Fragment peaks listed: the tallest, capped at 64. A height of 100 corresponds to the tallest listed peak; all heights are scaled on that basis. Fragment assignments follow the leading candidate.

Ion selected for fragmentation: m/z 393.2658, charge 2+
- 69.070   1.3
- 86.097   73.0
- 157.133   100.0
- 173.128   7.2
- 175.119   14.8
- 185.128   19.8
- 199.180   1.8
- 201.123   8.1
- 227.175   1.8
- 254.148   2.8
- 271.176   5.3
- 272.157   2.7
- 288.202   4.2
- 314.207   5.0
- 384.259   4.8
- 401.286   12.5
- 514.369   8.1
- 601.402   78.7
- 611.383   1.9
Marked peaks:
175.119	y1 +R
288.202	y2 +L
401.286	y3 +L
514.369	y4 +L
601.402	y5 +S
185.128	b2 +AI
272.157	b3 +S
271.176	y2-NH3
254.148	b3-H2O
157.133	a2
384.259	parent-H2O(2+)
173.128	int IS-CO
199.180	int LL-CO
201.123	int IS
227.175	int LL
314.207	int ISL
86.097	imm L/I
ID: AISLLLR
Posterior probability: 0.99
Modified residues: none | Elemental formula: C36H68N10O9 | Monoisotopic mass: 784.5171 Da | Bond coverage: 5 of 6 | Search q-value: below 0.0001 | Organism: Amycolatopsis mediterranei | Observed mass: 784.517 Da

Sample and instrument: The sample was taken from Amycolatopsis mediterranei S699. Recorded for this sample: material: cells. Digestion protease: trypsin. Data acquired on Q Exactive.